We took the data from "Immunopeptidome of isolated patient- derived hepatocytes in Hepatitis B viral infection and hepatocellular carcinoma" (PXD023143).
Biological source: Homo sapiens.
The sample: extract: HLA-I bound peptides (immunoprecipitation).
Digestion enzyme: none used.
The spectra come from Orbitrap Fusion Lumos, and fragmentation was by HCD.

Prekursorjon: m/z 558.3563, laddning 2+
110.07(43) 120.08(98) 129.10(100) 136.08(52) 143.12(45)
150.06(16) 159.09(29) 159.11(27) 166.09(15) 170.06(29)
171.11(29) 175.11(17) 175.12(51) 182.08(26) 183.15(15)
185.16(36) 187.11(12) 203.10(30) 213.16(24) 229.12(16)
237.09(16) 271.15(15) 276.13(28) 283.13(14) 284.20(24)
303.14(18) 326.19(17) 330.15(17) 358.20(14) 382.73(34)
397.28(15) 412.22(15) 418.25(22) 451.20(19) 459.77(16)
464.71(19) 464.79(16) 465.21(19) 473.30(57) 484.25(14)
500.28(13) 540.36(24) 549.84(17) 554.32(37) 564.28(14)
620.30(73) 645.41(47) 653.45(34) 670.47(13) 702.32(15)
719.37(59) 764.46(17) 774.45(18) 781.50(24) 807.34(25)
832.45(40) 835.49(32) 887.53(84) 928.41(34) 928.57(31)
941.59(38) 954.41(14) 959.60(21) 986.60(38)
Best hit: AVFQIILRR
Match confidence: highly likely
Mods: none
Bonds covered: 3 of 8
From protein: Kinesin-like protein KIF2A (KIF2A, O00139)
Protein positions: 437-445
Organism: Homo sapiens
Observed mass: 1114.698 Da
Peak identities:
120.08  F immonium
143.12  a2
171.11  b2
175.12  y1
464.79  y7-NH3(2+)
473.30  y7(2+)
540.36  y4-NH3
549.84  parent-NH3(2+)
653.45  y5-NH3
670.47  y5
781.50  y6-NH3
928.57  y7-NH3
941.59  b8